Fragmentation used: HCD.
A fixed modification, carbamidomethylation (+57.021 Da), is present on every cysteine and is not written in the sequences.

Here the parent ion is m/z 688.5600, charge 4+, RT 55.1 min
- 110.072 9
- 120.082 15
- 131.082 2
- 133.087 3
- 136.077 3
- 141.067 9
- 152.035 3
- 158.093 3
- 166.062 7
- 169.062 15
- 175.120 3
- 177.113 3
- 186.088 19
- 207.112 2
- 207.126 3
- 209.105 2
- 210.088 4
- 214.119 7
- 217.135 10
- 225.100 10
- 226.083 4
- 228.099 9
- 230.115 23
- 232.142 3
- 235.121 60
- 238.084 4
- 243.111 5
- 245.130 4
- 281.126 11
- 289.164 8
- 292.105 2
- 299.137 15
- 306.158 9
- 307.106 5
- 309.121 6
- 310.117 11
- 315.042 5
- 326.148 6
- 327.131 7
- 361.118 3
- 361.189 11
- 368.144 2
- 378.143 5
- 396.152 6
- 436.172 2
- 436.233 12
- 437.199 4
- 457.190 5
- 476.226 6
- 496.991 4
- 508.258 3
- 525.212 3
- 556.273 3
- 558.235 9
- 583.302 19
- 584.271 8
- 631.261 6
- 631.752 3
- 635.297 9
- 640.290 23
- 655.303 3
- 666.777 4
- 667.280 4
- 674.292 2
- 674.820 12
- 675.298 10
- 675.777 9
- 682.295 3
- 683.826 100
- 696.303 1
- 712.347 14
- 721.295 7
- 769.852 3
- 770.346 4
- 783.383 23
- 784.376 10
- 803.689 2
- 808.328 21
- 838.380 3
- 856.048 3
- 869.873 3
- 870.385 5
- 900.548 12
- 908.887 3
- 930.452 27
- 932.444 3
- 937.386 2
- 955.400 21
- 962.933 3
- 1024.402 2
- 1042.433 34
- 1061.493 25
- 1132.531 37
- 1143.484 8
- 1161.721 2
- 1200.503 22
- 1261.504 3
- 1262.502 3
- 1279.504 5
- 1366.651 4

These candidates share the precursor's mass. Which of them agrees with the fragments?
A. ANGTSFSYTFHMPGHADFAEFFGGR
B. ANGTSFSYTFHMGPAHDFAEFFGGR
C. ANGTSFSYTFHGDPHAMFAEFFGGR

C
b and y ion matches: 14 for A, 14 for B and 18 for C.

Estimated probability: 99%
Explained peaks:
imm. H: 110.072
imm. F: 120.082
imm. Y: 136.077
a2: 158.093
b2-NH3: 169.062
y1: 175.120
b2: 186.088
internal PH-CO: 207.126
internal HA: 209.105
b3-H2O: 225.100
b3-NH3: 226.083
y2: 232.142
internal PH: 235.121
b3: 243.111
y3: 289.164
internal PHA: 306.158
internal HGD: 310.117
b4-H2O: 326.148
b4-NH3: 327.131
y4: 436.233
internal PHAM: 437.199
y5: 583.302
internal PHAMF: 584.271
y11++: 635.297
internal PHAMFA: 655.303
y12-H2O++: 674.820
y12++: 683.826
y6: 712.347
y14++: 769.852
y14++ 13C: 770.346
y7: 783.383
y15++: 838.380
y23+++: 856.048
y8: 930.452
y9: 1061.493
y10: 1132.531
y12: 1366.651